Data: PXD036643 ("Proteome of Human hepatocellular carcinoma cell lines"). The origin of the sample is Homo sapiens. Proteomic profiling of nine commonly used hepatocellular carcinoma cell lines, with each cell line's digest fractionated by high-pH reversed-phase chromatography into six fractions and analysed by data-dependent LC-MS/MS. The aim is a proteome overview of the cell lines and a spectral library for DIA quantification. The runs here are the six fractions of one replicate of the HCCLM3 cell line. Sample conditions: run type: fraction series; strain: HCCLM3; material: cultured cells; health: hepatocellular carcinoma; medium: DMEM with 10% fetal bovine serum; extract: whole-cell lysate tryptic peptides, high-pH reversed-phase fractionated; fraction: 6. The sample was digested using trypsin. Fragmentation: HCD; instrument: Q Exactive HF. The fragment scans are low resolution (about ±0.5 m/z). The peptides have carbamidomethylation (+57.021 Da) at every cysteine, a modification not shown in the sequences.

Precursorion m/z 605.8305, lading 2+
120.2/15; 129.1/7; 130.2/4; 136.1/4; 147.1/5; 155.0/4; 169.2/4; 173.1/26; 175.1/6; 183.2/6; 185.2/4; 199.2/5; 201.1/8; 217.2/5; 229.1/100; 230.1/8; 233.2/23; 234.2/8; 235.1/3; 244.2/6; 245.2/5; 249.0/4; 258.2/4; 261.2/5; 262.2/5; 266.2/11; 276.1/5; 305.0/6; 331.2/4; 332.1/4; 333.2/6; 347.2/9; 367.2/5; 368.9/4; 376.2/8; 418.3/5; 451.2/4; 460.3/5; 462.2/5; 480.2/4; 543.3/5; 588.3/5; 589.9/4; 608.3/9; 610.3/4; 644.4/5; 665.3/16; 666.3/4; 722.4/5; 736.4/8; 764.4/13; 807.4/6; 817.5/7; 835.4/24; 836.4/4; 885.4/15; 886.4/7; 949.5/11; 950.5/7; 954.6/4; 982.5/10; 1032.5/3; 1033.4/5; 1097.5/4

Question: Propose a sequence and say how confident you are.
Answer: HQTLQGVAFPI
Confidence: 0.99

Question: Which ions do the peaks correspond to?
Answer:
229.1  y(2)
835.4  b(8)
665.3  b(6)
120.2  imm. F
764.4  b(7)
266.2  b(2)
982.5  b(9)
608.3  b(5)
736.4  a(7)
376.2  y(3)
817.5  b(8)-H2O
807.4  a(8)
367.2  b(3)
462.2  b(4)-H2O
480.2  b(4)
249.0  b(2)-NH3
666.3  b(6) iso1
836.4  b(8) iso1

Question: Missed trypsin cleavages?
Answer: No site was missed.